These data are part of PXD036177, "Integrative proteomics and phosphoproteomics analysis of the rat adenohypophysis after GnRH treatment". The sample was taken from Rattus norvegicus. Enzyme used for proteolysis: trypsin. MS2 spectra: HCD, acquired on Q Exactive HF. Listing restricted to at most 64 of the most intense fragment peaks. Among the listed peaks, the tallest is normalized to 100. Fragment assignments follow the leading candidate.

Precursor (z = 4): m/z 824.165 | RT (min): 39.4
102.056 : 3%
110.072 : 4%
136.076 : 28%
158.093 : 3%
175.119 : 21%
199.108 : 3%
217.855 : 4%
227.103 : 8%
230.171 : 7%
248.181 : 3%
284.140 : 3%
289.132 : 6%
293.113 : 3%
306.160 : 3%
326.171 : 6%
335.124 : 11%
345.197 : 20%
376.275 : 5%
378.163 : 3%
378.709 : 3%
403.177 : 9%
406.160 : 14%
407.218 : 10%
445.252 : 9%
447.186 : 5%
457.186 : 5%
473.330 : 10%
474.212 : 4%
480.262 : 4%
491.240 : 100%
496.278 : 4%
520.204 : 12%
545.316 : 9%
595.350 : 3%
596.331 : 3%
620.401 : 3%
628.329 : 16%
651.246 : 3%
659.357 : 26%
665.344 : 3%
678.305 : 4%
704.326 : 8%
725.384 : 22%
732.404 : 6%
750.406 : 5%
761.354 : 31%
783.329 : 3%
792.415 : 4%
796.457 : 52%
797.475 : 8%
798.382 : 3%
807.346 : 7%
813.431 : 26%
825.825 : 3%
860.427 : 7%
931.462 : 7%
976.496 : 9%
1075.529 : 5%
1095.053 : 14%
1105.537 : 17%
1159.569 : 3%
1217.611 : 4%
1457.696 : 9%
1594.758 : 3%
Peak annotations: 175.119 [y1]; 445.252 [y4]; 704.326 [y7]; 761.354 [y8]; 860.427 [y9]; 931.462 [y10]; 1457.696 [y16]; 1594.758 [y17]; 1095.053 [y23 2+]; 1159.569 [y24 2+]; 545.316 [b3]; 659.357 [b4]; 813.431 [b6]; 976.496 [b7]; 1105.537 [b8]; 1217.611 [b22 2+]; 158.093 [y1-NH3]; 326.171 [internal PEV]; 447.186 [internal PGYE]; 496.278 [internal PEVVA]; 595.350 [internal PEVVAV]; 102.056 [immonium E]; 110.072 [immonium H]; 136.076 [immonium Y]; 230.171 [intact tag]
Shortlist:
1) (tmt)-SIDNPGYEPEVVAVHPGGDTVAVGGSDGNVR (0.90)
PTMs: a TMT 6/10/11-plex tag on the N-terminus
Bonds covered: 13 of 30
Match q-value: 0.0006
Taxon: Rattus norvegicus
Observed mass: 3292.631 Da
Peptide ends: one end was not made by the enzyme
Residues whose order the peaks leave open: S1-D3, P5-G6, P9-V14, P16-V21, G25-D27, G28-V30